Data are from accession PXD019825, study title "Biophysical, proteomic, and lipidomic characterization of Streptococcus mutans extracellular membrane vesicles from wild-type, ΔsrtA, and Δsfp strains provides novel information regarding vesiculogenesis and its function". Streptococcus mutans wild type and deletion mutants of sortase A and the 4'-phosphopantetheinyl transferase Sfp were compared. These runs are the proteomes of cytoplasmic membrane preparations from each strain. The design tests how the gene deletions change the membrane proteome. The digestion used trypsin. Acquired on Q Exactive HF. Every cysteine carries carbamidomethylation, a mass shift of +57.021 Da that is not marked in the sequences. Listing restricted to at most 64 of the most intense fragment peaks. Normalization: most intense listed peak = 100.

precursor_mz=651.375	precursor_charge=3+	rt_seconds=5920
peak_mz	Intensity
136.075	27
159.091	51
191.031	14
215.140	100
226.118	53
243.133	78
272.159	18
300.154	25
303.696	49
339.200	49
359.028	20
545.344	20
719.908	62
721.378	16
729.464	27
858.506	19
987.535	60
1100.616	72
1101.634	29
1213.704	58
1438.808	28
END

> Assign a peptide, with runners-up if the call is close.
IEGITPQILEEALAQAKK
Probability correct: 99%

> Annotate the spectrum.
m/z 545.344: y(5)+
m/z 729.464: y(7)+
m/z 858.506: y(8)+
m/z 987.535: y(9)+
m/z 1100.616: y(10)+
m/z 1213.704: y(11)+
m/z 1438.808: y(13)+
m/z 719.908: y(13)++
m/z 243.133: b(2)+
m/z 300.154: b(3)+
m/z 721.378: b(7)-H2O+
m/z 215.140: a(2)+
m/z 272.159: a(3)+
m/z 226.118: int(PQ)
m/z 339.200: int(PQI)

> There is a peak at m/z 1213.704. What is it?
The peak at m/z 1213.704 comes from y(11)+, that is, the last 11 residues (ILEEALAQAKK), charge 1+.

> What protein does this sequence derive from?
Polyribonucleotide nucleotidyltransferase (pnp, Q8DWB2), residues 514 to 531.